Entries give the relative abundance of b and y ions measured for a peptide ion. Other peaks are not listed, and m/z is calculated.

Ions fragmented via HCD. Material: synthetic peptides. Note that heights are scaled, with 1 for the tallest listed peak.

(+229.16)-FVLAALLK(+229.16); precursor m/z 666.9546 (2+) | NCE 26
376.276 [0.79] "y1"
377.239 [0.33] "b1"
476.307 [1.00] "b2"
489.360 [0.58] "y2"
589.391 [0.87] "b3"
602.444 [0.51] "y3"
660.428 [0.92] "b4"
673.481 [0.94] "y4"
731.465 [0.75] "b5"
744.518 [0.88] "y5"
844.549 [0.67] "b6"
857.602 [0.86] "y6"
956.671 [0.66] "y7"
957.633 [0.33] "b7"

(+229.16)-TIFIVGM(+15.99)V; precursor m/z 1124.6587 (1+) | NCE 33
265.122 [0.03] "y2"
322.143 [0.07] "y3"
331.218 [0.41] "b1"
421.212 [0.03] "y4"
444.302 [0.63] "b2"
591.370 [1.00] "b3"
704.454 [0.74] "b4"
803.523 [0.33] "b5"
860.544 [0.11] "b6"
1007.580 [0.01] "b7"

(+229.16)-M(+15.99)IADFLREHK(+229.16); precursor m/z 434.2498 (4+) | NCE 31
257.171 [0.02] "y2^2+"
353.548 [0.12] "y6^3+"
376.276 [0.12] "y1"
377.206 [0.39] "b1"
391.891 [0.04] "y7^3+"
399.743 [0.08] "y4^2+"
415.570 [0.02] "y8^3+"
456.285 [0.24] "y5^2+"
490.290 [0.36] "b2"
513.335 [0.04] "y2"
529.819 [0.47] "y6^2+"
561.327 [0.03] "b3"
587.333 [1.00] "y7^2+"
611.329 [0.02] "b8^2+"
622.851 [0.24] "y8^2+"
642.377 [0.03] "y3"
676.354 [0.06] "b4"
679.393 [0.02] "y9^2+"